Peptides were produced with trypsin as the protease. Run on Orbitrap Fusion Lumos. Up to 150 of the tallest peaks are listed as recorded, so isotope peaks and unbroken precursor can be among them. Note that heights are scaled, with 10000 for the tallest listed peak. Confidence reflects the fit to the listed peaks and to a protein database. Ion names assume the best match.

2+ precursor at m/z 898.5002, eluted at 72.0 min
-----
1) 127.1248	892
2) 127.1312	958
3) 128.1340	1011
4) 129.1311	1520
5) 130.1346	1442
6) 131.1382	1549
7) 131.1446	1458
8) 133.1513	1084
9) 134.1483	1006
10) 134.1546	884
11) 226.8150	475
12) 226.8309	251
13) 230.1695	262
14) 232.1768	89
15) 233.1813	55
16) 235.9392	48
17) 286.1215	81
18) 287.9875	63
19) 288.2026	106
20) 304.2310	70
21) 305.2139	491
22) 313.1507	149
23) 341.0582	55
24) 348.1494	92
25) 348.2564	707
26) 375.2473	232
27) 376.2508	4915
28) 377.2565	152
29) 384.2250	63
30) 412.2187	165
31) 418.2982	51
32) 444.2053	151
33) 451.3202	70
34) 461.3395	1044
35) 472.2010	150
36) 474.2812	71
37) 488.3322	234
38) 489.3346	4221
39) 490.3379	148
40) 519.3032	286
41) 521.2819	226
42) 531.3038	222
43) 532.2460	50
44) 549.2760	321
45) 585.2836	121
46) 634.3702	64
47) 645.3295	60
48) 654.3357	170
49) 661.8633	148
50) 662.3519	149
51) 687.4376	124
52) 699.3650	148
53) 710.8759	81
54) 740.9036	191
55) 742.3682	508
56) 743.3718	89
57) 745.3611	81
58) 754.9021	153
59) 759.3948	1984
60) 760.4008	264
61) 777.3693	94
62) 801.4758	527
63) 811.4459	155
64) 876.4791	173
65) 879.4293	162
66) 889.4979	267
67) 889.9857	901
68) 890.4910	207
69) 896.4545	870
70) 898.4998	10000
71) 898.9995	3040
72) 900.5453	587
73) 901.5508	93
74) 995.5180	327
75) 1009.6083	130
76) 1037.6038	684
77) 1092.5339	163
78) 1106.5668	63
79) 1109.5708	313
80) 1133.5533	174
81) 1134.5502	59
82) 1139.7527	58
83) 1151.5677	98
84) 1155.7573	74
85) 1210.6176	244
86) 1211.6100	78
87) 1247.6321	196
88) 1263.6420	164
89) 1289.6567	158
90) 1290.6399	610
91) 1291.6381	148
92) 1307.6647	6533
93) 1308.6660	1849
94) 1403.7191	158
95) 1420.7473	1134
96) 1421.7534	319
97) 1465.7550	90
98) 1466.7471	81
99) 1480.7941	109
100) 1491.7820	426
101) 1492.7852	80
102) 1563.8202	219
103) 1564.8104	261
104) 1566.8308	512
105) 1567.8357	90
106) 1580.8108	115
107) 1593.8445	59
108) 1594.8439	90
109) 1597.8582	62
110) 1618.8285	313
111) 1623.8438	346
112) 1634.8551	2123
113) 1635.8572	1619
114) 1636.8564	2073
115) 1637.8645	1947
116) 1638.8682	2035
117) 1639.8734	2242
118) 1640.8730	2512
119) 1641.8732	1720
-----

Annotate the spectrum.
288.2026 y2
474.2812 y3
531.3038 y4
759.3948 y6
896.4545 y7
995.5180 y8
1109.5708 y9
1210.6176 y10
1307.6647 y11
654.3357 y11^2
1420.7473 y12
710.8759 y12^2
376.2508 b1
489.3346 b2
687.4376 b4
801.4758 b5
900.5453 b6
1037.6038 b7
519.3032 b7^2
661.8633 b10^2
754.9021 b11^2
811.4459 b12^2
742.3682 y6-NH3
879.4293 y7-NH3
1092.5339 y9-NH3
1289.6567 y11-H2O
1290.6399 y11-NH3
645.3295 y11-H2O^2
1403.7191 y12-NH3
1491.7820 b11-NH3
348.2564 a1
461.3395 a2
1009.6083 a7
889.4979 precursor-H2O^2
889.9857 precursor-NH3^2
898.4998 precursor^2
286.1215 PMG internal
313.1507 PTN internal
412.2187 PTNV internal
472.2010 PMGW internal
549.2760 PTNVH internal
585.2836 PMGWL internal
305.2139 tag ion
127.1248 reporter
127.1312 reporter
128.1340 reporter
129.1311 reporter
130.1346 reporter
131.1382 reporter
131.1446 reporter
133.1513 reporter
134.1483 reporter
134.1546 reporter
377.2565 b1 iso1
490.3379 b2 iso1
743.3718 y6-NH3 iso1
760.4008 y6 iso1
890.4910 precursor-NH3^2 iso1
898.9995 precursor^2 iso1
901.5508 b6 iso1
1291.6381 y11-NH3 iso1
1308.6660 y11 iso1
1421.7534 y12 iso1
1492.7852 b11-NH3 iso1

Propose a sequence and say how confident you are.
(tmtpro)-AIPTNVHPMGWLR (confident)

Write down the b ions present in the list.
b1, b2, b4, b5, b6, b7, b10, b11 and b12.

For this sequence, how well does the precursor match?
The calculated m/z equals 898.5017; accordingly, the error equals -1.6 ppm.

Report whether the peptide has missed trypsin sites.
None.

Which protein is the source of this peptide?
Citrate synthase (citZ, Q6MQB4), residues 90 to 102.